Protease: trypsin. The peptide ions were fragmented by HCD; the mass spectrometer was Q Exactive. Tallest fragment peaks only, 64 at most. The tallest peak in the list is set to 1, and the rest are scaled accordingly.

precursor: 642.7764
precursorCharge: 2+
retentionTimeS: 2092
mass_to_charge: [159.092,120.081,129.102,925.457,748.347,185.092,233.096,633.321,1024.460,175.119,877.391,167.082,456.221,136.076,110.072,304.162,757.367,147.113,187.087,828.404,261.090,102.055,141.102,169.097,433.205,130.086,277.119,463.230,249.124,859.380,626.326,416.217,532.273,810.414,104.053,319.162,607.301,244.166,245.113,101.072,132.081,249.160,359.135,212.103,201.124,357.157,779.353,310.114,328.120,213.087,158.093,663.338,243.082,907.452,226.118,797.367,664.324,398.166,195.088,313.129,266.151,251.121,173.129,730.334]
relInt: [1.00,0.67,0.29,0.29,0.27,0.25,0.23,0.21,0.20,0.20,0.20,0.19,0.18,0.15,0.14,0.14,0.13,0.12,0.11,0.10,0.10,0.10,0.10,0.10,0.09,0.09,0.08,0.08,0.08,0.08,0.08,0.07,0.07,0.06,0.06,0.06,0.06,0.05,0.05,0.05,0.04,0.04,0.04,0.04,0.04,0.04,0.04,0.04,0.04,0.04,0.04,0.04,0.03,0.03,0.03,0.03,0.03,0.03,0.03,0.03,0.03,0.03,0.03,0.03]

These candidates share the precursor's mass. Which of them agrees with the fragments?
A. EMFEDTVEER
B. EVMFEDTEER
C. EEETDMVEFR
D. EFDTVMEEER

EMFEDTVEER, option A. Count the b and y ions that match: 9 for A, 3 for B, 1 for C and 4 for D.

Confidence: 99%
Peak annotations: y1 = 175.119; y2 = 304.162; y3 = 433.205; y4 = 532.273; y5 = 633.321; y6 = 748.347; y7 = 877.391; y8 = 1024.460; b2 = 261.090; y1-NH3 = 158.093; y6-H2O = 730.334; y7-H2O = 859.380; b2-H2O = 243.082; a1 = 102.055; a2 = 233.096; imm M = 104.053; imm F = 120.081